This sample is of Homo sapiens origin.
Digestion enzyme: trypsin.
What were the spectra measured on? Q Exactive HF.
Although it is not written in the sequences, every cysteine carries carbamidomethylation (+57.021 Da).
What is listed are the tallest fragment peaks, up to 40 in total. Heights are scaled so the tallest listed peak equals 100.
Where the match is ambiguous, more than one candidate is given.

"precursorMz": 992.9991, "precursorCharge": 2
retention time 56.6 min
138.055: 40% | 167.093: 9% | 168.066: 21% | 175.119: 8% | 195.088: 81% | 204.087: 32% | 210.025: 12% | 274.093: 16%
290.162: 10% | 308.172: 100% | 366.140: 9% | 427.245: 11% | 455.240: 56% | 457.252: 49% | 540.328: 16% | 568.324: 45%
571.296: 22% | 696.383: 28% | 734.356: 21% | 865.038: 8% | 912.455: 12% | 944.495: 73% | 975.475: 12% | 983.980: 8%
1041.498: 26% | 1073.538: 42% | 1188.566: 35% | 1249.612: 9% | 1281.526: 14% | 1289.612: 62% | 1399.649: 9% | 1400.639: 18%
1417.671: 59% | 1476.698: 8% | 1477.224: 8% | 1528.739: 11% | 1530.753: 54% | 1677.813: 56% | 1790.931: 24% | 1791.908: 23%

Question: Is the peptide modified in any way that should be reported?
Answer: Yes. Present: deamidation on Q9.

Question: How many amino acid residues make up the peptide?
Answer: A total of 17 residues.

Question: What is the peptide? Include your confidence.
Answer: GHLFLQTDQ[Deamidated]PIYNPGQR
Confidence in the match: near certain

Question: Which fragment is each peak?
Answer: 175.119 = y1; 457.252 = y4; 571.296 = y5; 734.356 = y6; 944.495 = y8; 1073.538 = y9; 1188.566 = y10; 1289.612 = y11; 1417.671 = y12; 1530.753 = y13; 1677.813 = y14; 195.088 = b2; 308.172 = b3; 455.240 = b4; 568.324 = b5; 696.383 = b6; 912.455 = b8; 1041.498 = b9; 1528.739 = b13; 1399.649 = y12-18; 1400.639 = y12-17; 290.162 = b3-18; 167.093 = a2; 427.245 = a4; 540.328 = a5